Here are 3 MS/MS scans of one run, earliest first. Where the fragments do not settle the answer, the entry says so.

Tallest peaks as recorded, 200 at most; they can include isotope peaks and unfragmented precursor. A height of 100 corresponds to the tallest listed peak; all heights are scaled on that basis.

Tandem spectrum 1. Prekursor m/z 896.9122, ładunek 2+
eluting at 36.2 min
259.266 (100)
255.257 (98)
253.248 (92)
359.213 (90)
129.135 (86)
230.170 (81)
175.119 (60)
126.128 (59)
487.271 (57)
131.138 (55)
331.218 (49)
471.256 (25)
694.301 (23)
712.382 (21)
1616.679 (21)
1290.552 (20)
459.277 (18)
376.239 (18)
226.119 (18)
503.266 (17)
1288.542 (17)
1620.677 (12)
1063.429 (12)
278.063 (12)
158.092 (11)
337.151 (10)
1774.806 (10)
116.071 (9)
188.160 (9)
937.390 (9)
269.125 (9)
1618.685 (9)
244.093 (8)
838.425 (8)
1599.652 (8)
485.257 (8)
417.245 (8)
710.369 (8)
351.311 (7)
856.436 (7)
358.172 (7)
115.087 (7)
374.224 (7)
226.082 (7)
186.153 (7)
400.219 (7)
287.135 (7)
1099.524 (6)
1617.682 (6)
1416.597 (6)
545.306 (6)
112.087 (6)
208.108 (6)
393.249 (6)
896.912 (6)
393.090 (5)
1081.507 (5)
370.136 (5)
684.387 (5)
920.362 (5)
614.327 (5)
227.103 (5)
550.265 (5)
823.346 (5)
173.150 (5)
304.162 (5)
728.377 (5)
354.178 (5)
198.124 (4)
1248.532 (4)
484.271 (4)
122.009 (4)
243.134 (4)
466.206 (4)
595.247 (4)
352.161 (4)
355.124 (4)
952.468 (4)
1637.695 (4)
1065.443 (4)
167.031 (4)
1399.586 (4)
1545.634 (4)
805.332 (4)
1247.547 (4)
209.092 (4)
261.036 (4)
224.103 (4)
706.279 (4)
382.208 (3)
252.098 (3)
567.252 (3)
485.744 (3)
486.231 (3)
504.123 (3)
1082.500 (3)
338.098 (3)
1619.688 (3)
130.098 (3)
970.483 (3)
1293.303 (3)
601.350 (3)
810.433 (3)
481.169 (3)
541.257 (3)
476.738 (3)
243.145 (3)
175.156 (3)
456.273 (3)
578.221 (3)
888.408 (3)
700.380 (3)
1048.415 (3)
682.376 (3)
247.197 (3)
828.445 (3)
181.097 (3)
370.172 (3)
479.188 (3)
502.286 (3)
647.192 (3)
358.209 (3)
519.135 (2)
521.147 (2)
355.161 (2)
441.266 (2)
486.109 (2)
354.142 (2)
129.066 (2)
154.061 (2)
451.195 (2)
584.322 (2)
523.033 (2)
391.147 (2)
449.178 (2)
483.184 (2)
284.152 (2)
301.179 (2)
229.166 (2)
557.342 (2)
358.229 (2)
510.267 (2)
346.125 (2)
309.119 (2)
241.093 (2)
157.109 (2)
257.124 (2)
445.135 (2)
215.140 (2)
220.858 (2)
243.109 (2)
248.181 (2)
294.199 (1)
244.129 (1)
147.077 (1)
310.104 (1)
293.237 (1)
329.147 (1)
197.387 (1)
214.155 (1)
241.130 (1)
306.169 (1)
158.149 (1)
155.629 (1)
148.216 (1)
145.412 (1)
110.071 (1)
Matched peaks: none made
Likeliest peptide: no peptide assigned

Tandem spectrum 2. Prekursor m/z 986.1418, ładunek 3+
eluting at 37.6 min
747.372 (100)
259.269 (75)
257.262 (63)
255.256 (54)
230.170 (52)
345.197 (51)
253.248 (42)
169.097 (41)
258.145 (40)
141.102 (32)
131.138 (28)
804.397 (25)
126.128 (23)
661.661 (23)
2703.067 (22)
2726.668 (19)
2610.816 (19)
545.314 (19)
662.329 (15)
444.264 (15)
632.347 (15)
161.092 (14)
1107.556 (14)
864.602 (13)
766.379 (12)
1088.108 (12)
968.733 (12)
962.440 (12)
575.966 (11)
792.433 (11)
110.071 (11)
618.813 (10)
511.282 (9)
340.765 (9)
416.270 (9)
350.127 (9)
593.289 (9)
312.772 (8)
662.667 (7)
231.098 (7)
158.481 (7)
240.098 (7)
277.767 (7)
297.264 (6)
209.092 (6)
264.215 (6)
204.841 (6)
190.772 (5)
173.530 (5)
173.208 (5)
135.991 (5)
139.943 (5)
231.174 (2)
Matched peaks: 110.071 -> Imm-H; 126.128 -> tag reporter; 131.138 -> tag reporter; 161.092 -> y2; 230.170 -> intact tag; 231.174 -> intact tag 13C; 258.145 -> y3; 345.197 -> b1; 416.270 -> a2; 444.264 -> b2; 545.314 -> b3; 632.347 -> b4; 747.372 -> b5; 804.397 -> b6
Likeliest peptide: [TMT6plex]-DVTSN[Deamidated]GPAEEHK[TMT6plex]EEASATEEQPAA (prob. 80%)

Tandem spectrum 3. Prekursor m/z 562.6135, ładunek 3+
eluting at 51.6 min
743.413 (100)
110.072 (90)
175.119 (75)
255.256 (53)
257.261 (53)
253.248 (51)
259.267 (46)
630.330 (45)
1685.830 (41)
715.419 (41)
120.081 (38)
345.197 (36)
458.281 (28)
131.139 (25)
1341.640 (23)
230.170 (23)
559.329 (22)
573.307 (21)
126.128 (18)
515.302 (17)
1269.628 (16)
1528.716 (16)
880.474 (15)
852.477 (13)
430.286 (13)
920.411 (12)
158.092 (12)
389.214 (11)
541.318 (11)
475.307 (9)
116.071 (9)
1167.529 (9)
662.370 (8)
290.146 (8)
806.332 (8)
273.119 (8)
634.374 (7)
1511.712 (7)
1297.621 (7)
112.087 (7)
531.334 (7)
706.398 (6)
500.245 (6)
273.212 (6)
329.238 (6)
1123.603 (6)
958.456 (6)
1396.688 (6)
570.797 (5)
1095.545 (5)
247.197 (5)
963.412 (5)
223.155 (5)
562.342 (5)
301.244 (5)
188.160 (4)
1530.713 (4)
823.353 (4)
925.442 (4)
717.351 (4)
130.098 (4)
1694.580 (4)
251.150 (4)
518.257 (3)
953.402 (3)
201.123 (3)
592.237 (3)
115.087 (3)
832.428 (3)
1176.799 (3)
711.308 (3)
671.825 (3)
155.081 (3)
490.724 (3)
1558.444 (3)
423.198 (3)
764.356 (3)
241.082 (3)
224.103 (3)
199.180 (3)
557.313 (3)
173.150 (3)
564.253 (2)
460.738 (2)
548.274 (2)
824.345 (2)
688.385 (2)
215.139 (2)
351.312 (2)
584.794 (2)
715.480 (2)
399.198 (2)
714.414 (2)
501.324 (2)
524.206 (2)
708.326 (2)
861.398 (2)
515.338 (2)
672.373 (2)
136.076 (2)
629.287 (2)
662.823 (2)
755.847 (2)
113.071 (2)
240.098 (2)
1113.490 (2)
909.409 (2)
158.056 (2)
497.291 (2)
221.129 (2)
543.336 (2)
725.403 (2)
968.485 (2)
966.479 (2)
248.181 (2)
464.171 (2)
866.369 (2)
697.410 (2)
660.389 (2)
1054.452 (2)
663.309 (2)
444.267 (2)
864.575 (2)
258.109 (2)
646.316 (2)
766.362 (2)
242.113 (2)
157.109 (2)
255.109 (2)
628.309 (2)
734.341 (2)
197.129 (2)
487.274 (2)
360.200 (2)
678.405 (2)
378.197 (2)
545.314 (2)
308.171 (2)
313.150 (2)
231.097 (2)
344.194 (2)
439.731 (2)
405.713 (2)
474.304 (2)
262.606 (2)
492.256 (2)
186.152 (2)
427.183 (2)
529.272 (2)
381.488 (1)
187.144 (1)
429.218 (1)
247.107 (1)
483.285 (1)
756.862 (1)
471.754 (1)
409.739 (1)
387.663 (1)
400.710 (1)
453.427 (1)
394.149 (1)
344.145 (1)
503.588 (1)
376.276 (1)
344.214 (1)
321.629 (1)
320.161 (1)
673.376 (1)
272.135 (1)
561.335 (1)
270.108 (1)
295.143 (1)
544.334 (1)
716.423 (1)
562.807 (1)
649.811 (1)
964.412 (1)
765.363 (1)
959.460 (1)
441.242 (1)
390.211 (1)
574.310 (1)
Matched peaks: none made
Likeliest peptide: unidentified

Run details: Sample origin: Lathyrus oleraceus subsp. oleraceus. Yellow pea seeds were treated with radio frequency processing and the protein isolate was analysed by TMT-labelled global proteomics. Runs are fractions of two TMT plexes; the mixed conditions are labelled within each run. The sample: material: seed protein isolate. The protein sample was treated with trypsin for digestion. The peptides were measured on Q Exactive.